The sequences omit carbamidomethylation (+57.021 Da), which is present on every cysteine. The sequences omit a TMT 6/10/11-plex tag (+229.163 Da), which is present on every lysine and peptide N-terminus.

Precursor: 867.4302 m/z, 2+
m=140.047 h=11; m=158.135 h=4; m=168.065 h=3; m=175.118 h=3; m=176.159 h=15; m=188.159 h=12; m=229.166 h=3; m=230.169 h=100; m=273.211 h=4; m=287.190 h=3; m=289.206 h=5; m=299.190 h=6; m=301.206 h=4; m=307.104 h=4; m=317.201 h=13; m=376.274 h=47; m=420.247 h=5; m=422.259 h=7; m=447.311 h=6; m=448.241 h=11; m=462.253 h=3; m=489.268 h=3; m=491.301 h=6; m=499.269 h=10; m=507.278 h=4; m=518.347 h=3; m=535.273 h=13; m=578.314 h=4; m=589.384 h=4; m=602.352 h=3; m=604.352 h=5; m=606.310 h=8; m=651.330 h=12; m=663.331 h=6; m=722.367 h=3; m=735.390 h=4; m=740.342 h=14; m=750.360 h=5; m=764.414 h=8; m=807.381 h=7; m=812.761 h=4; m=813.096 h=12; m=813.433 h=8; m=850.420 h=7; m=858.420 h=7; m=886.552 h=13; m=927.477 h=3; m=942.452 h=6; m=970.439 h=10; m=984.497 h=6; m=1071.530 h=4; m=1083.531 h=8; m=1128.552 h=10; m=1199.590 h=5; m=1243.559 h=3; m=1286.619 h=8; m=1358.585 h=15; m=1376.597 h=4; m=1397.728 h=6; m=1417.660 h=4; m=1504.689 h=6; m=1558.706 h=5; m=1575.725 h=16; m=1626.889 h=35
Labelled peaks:
376.274 y1
491.301 y2
651.330 y3
764.414 y4
927.477 y5
984.497 y6
1071.530 y7
1128.552 y8
1199.590 y9
1286.619 y10
1417.660 y11
317.201 b1
448.241 b2
535.273 b3
606.310 b4
663.331 b5
750.360 b6
807.381 b7
970.439 b8
1083.531 b9
1243.559 b10
1358.585 b11
289.206 a1
420.247 a2
507.278 a3
578.314 a4
722.367 a6
942.452 a8
858.420 precursor-H2O²⁺
230.169 tag ion
Peptide: SMSAGSGYLCDK [near certain]
Explained intensity: 58%
Backbone bonds with an ion: 11 of 11
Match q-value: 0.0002
From protein: WSC domain-containing protein (NEMVEDRAFT_v1g241615, A7RYS0)
Taxon: Nematostella vectensis
Measured neutral mass: 1732.846 Da

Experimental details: The sample was sourced from Nematostella vectensis. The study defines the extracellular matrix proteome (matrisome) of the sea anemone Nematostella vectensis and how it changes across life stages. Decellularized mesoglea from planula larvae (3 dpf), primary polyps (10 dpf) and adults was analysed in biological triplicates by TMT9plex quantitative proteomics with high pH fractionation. Experimental condition: material: decellularized mesoglea (extracellular matrix). Enzyme: trypsin. What were the spectra measured on? Q Exactive.